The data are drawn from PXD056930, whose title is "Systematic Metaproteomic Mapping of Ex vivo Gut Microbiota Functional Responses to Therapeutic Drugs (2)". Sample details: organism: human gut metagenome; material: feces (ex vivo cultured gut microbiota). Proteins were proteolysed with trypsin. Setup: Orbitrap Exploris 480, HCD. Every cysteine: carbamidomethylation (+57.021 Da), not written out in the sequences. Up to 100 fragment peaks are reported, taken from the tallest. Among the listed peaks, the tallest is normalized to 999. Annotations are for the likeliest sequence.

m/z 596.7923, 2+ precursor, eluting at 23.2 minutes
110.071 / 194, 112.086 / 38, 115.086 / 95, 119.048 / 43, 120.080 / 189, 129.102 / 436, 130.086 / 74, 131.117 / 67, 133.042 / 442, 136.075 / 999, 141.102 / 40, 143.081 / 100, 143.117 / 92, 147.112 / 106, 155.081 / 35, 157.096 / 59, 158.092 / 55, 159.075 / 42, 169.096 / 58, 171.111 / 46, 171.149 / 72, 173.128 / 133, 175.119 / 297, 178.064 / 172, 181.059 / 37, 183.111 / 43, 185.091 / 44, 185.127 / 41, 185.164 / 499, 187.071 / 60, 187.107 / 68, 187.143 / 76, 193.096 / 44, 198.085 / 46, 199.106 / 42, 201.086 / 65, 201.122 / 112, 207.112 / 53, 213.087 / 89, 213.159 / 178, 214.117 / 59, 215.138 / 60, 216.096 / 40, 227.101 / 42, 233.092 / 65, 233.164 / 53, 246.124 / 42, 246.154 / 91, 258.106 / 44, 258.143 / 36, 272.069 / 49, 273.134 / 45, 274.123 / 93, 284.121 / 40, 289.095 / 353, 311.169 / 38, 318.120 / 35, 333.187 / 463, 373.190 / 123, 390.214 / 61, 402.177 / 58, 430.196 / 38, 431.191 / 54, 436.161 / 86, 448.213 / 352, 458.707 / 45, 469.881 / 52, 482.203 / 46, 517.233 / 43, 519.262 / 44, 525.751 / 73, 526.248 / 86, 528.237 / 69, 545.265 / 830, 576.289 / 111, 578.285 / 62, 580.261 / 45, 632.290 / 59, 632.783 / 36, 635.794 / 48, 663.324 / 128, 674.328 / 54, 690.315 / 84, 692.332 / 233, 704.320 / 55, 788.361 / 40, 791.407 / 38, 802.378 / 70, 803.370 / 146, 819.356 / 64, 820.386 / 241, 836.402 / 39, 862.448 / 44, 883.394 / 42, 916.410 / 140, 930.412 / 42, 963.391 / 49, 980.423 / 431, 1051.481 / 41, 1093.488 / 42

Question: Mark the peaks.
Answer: 112.086 (imm(R-NH3)), 120.080 (imm(F)), 133.042 (imm(C(cam))), 158.092 (y1-NH3), 175.119 (y1), 185.164 (a2), 213.159 (b2), 273.134 (y5 2+), 333.187 (y3), 373.190 (b3), 402.177 (LCQ internal), 431.191 (y4-NH3), 436.161 (CQF internal), 448.213 (y4), 482.203 (y8-NH3 2+), 528.237 (y5-NH3), 545.265 (y5), 674.328 (y6-H2O), 692.332 (y6), 802.378 (y7-H2O), 803.370 (y7-NH3), 820.386 (y7), 963.391 (y8-NH3), 980.423 (y8)

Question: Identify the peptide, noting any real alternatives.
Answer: VLCQFPN(+0.98)GTR (confident, 98%)

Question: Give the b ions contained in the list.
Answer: b2 and b3.